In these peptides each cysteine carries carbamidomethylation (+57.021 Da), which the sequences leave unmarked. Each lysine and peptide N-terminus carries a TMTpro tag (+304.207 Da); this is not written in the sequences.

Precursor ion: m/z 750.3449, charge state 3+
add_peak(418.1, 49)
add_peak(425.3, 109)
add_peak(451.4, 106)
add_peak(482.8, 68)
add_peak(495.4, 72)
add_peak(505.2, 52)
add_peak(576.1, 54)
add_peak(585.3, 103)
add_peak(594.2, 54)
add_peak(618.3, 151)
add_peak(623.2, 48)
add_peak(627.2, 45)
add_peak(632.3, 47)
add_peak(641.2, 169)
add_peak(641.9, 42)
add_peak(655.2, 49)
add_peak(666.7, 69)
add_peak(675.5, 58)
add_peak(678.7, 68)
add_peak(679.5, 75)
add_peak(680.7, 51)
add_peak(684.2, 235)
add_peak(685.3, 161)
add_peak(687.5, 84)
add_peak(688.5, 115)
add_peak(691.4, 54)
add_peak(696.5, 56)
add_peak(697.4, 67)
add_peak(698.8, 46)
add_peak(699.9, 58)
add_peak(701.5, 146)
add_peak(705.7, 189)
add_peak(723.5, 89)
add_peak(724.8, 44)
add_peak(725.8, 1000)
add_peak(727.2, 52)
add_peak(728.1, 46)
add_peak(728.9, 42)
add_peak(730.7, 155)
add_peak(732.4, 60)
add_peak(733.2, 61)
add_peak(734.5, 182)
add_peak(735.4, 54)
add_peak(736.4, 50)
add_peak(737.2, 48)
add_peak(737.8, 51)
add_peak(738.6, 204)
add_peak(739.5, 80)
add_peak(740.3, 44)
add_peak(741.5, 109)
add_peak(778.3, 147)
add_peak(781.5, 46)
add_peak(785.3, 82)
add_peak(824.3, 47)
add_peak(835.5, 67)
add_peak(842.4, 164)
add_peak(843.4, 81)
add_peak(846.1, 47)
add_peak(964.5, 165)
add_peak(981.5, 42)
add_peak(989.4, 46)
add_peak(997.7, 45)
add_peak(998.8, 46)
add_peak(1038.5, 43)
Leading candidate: LSLCGEES[Phospho]FGTGSDHIR
Est. probability: 99%
Alternatives: nothing close
Mods: phosphorylation on S8 | Molecular formula: C85[13C]7H147N24[15N]2O35PS | Calculated mass: 2248.0156 Da | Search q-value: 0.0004 | Protein match: Phosphoglucomutase-1 (Pgm1, Q9D0F9) | Taxon: Mus musculus | Observed mass: 2248.013 Da
Annotation: 684.2 y6; 734.5 b11-H3PO4 2+; 964.5 b6; 842.4 y8; 618.3 b3; 778.3 b4; 425.3 y3; 687.5 y13-H3PO4 2+; 785.3 y7; 843.4 y8 13C; 835.5 b5; 505.2 b2; 627.2 y5

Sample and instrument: Organism(s): Mus musculus. Conditions of this sample: strain: Collaborative Cross strains (mixed in multiplex); material: kidney; treatment: fasted 6 hours; extract: Fe-NTA phosphopeptide enrichment; multiplexed samples: male and female mice of 58 Collaborative Cross strains plus pooled reference. The proteins were cleaved with trypsin. Note that fragmentation was by CID. Fragment m/z values are accurate only to about 0.5.